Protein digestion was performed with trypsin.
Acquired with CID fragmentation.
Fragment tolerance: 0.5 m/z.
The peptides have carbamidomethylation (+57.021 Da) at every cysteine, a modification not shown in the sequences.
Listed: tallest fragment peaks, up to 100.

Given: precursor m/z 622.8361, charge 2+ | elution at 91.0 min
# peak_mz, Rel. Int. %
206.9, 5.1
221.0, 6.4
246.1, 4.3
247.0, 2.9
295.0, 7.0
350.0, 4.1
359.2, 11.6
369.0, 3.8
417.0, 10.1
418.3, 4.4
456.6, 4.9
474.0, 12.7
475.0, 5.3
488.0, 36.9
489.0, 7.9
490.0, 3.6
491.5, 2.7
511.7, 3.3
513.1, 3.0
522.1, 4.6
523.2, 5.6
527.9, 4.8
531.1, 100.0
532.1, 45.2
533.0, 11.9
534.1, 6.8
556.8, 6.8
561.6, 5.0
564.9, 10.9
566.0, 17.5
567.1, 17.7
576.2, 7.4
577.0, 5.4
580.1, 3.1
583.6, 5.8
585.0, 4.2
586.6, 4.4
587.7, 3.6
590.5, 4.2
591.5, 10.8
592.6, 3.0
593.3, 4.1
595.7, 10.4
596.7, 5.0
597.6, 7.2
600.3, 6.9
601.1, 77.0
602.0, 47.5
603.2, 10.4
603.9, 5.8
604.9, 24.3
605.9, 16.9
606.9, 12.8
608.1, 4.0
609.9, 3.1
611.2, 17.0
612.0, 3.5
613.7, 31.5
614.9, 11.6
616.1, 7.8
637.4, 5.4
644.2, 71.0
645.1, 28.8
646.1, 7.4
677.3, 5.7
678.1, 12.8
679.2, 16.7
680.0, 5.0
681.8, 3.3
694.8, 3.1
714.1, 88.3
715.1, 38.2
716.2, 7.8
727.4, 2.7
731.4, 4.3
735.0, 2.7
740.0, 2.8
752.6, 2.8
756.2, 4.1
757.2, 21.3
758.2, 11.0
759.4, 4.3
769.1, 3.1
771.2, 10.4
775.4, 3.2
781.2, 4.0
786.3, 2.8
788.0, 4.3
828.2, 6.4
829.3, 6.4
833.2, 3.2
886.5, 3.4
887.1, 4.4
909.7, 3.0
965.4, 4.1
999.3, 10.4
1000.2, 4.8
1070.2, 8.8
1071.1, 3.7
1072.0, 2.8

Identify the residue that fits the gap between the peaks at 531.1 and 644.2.
A gap of 113.1 fits leucine or isoleucine (L/I), residue mass 113.1.

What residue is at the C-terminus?
Residue: arginine (R).

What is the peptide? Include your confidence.
1. (pyro)-QSAFALLGDLAR | 99%

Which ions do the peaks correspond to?
359.2,y3+
417.0,b4+
474.0,y4+
475.0,y4+ iso1
488.0,b5+
489.0,b5+ iso1
513.1,y5-H2O+
531.1,y5+
532.1,y5+ iso1
567.1,y11++
601.1,b6+
613.7,precursor-H2O++
644.2,y6+
645.1,y6+ iso1
714.1,b7+
715.1,b7+ iso1
757.2,y7+
758.2,y7+ iso1
771.2,b8+
828.2,y8+
999.3,b10+
1000.2,b10+ iso1
1070.2,b11+
1071.1,b11+ iso1

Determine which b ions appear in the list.
b4, b5, b6, b7, b8, b10 and b11.

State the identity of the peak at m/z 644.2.
Ion y6+ is the peak at m/z 644.2: the last 6 residues (LGDLAR), charge 1+.

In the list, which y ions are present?
y3, y4, y5, y6, y7, y8 and y11.